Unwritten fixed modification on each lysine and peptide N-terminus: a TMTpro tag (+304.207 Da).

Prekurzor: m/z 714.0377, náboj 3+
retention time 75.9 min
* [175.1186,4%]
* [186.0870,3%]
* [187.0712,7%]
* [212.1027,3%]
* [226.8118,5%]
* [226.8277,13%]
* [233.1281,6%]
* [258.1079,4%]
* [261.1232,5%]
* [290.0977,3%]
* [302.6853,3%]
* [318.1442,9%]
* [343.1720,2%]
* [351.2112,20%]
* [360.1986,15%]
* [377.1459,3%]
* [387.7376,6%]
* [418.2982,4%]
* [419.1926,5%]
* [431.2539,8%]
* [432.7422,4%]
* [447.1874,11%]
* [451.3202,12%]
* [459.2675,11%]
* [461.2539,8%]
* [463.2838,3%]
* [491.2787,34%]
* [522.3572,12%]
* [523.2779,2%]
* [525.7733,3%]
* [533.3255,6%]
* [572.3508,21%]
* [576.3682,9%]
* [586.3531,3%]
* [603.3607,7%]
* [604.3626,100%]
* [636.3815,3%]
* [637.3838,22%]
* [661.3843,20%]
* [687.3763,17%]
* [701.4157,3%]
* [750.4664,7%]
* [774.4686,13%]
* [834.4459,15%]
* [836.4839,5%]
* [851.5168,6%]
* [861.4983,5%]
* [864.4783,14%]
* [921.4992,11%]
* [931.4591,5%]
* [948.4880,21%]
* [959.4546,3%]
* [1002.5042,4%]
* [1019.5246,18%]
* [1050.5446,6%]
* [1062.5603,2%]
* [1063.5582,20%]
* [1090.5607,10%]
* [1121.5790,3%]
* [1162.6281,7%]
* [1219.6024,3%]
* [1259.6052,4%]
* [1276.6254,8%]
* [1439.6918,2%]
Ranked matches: {"GELPYGEAANFDLVGQR": "99%"}
Precursor error: -0.4 ppm
Share of listed intensity explained: 63%
Backbone bonds with an ion: 14 of 16
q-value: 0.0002
Stretches of unproven order: G1-E2, G15-Q16
Labelled peaks:
* [175.1186,4%] "y1"
* [186.0870,3%] "AN internal"
* [187.0712,7%] "GE internal"
* [212.1027,3%] "?"
* [226.8118,5%] "?"
* [226.8277,13%] "?"
* [233.1281,6%] "PY-CO internal"
* [258.1079,4%] "GEA internal"
* [261.1232,5%] "PY internal"
* [290.0977,3%] "?"
* [302.6853,3%] "?"
* [318.1442,9%] "PYG internal"
* [343.1720,2%] "y3-NH3"
* [351.2112,20%] "?"
* [360.1986,15%] "y3"
* [377.1459,3%] "NFD internal"
* [387.7376,6%] "?"
* [418.2982,4%] "?"
* [419.1926,5%] "?"
* [431.2539,8%] "?"
* [432.7422,4%] "?"
* [447.1874,11%] "PYGE internal"
* [451.3202,12%] "?"
* [459.2675,11%] "y4"
* [461.2539,8%] "?"
* [463.2838,3%] "a2"
* [491.2787,34%] "b2"
* [522.3572,12%] "?"
* [523.2779,2%] "?"
* [525.7733,3%] "?"
* [533.3255,6%] "?"
* [572.3508,21%] "y5"
* [576.3682,9%] "a3"
* [586.3531,3%] "b3-H2O"
* [603.3607,7%] "?"
* [604.3626,100%] "b3"
* [636.3815,3%] "?"
* [637.3838,22%] "?"
* [661.3843,20%] "?"
* [687.3763,17%] "y6"
* [701.4157,3%] "b4"
* [750.4664,7%] "?"
* [774.4686,13%] "?"
* [834.4459,15%] "y7"
* [836.4839,5%] "a5"
* [851.5168,6%] "?"
* [861.4983,5%] "?"
* [864.4783,14%] "b5"
* [921.4992,11%] "b6"
* [931.4591,5%] "y8-NH3"
* [948.4880,21%] "y8"
* [959.4546,3%] "?"
* [1002.5042,4%] "y9-NH3"
* [1019.5246,18%] "y9"
* [1050.5446,6%] "b7"
* [1062.5603,2%] "?"
* [1063.5582,20%] "?"
* [1090.5607,10%] "y10"
* [1121.5790,3%] "b8"
* [1162.6281,7%] "?"
* [1219.6024,3%] "y11"
* [1259.6052,4%] "y12-NH3"
* [1276.6254,8%] "y12"
* [1439.6918,2%] "y13"

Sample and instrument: Digestion of the proteins employed trypsin. The experiment used Orbitrap Fusion Lumos as its mass spectrometer.